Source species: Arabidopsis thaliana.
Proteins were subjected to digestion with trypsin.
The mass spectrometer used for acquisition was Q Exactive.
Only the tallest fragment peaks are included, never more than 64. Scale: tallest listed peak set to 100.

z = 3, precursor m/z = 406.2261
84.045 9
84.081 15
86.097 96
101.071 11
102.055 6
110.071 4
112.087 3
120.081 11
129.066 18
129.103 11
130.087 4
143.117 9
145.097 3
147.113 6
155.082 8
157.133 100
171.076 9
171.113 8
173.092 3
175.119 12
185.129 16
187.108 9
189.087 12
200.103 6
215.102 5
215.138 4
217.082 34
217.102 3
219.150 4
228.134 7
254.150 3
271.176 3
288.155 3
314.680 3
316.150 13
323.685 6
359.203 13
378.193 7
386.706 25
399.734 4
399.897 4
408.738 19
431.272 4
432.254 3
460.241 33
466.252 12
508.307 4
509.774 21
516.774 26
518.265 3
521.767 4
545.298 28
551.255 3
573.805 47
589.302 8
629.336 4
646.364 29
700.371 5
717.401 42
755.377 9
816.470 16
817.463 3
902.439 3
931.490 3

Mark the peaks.
147.113 is y1 +K; 431.272 is y3 +QR; 646.364 is y5 +TN; 323.685 is y5^2; 717.401 is y6 +A; 359.203 is y6^2; 816.470 is y7 +V; 408.738 is y7^2; 931.490 is y8 +D; 466.252 is y8^2; 516.774 is y9^2 +T; 185.129 is b2 +AI; 129.103 is y1-H2O; 130.087 is y1-NH3; 629.336 is y5-NH3; 314.680 is y5-H2O^2; 700.371 is y6-NH3; 399.734 is y7-H2O^2; 157.133 is a2; 143.117 is int. VA-CO; 145.097 is int. AT-CO; 155.082 is int. AT-H2O; 171.113 is int. VA; 173.092 is int. AT; 187.108 is int. DV-CO; 189.087 is int. TD-CO; 215.102 is int. DV; 215.138 is int. IT; 217.082 is int. TD; 316.150 is int. TDV; 84.045 is immonium Q-NH3; 84.081 is immonium K-NH3; 86.097 is immonium L/I; 101.071 is immonium Q; 112.087 is immonium R-NH3

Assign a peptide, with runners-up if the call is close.
  AITDVATNQRK, 99%

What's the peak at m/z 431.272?
The annotation at m/z 431.272 is y3, which stands for the last 3 residues (QRK), charge 1+.

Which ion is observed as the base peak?
That peak, m/z 157.133, is a2: the first 2 residues (AI), charge 1+, minus CO.

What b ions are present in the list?
b2.

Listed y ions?
y1, y3, y5, y6, y7, y8 and y9.